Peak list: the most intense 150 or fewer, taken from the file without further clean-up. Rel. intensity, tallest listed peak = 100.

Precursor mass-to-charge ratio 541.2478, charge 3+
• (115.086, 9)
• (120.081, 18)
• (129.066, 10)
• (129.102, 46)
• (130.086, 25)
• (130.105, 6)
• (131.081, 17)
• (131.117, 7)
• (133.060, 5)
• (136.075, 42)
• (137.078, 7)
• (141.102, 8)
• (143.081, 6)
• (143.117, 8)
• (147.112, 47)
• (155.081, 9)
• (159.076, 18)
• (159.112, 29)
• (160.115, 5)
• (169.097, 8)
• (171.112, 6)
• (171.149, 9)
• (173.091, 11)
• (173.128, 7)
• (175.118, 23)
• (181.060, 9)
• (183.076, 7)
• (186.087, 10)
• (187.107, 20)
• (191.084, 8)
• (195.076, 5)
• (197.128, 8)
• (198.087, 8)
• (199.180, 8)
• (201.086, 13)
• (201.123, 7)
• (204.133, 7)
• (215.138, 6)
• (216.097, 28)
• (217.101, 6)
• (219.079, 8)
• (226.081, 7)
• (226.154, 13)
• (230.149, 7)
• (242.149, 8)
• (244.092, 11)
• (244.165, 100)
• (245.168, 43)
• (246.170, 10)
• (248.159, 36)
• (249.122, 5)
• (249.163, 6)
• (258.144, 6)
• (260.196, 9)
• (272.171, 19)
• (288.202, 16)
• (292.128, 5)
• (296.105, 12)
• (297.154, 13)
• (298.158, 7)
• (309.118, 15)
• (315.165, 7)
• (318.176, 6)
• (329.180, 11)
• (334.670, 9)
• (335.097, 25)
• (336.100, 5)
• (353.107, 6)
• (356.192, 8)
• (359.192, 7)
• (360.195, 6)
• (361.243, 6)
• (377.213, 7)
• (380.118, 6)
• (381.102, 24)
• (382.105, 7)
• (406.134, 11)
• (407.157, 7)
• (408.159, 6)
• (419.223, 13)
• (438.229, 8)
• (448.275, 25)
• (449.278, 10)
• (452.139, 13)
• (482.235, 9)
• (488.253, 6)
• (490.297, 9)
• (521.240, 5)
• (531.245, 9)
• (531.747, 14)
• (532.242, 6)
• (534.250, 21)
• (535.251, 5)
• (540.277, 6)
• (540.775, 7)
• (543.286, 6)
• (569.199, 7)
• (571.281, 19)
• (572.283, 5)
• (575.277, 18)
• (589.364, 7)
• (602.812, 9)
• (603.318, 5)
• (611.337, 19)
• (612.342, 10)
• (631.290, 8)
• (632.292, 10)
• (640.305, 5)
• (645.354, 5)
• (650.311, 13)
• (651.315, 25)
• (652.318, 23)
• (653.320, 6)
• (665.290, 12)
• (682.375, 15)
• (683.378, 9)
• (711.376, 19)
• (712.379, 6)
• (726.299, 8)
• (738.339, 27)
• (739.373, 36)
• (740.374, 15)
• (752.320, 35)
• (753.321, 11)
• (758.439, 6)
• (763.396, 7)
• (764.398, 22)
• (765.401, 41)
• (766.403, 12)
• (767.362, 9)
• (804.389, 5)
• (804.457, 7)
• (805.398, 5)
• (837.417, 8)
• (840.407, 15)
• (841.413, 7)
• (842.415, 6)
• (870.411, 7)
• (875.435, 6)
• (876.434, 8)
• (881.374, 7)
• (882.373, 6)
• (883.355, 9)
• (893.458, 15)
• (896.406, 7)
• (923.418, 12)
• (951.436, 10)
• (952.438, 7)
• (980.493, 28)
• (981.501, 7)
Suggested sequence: VGREEPAMSMDTNGK (very high)
Modified residues: none
Elemental formula: C64H108N20O25S2
Monoisotopic mass: 1620.7236 Da
Mass error: -1.2 ppm
Matched intensity: 21%
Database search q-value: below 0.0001
Source protein: Coatomer subunit beta' (COPB2, A0A671Z3D3)
Position in protein: 299-313
Precursor neutral mass: 1620.722 Da
Order not fixed by the main ion series: V1-E5
Peak labels: 129.102 [a2+], 130.086 [y1-NH3+], 130.105 [a2+ 13C], 147.112 [y1+], 187.107 [y2-NH3+], 204.133 [y2+], 318.176 [y3+], 334.670 [b6++], 419.223 [y4+], 534.250 [y5+], 535.251 [y5+ 13C], 543.286 [a5+], 571.281 [b5+], 572.283 [b5+ 13C], 665.290 [y6+], 711.376 [a7+], 712.379 [a7+ 13C], 739.373 [b7+], 740.374 [b7+ 13C], 752.320 [y7+], 753.321 [y7+ 13C], 842.415 [a8+], 870.411 [b8+], 883.355 [y8+]

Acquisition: Species: Sparus aurata. Sample details: material: skin mucus; treatment: hypoxia. The peptides come from proteins digested with trypsin. What were the spectra measured on? Q Exactive.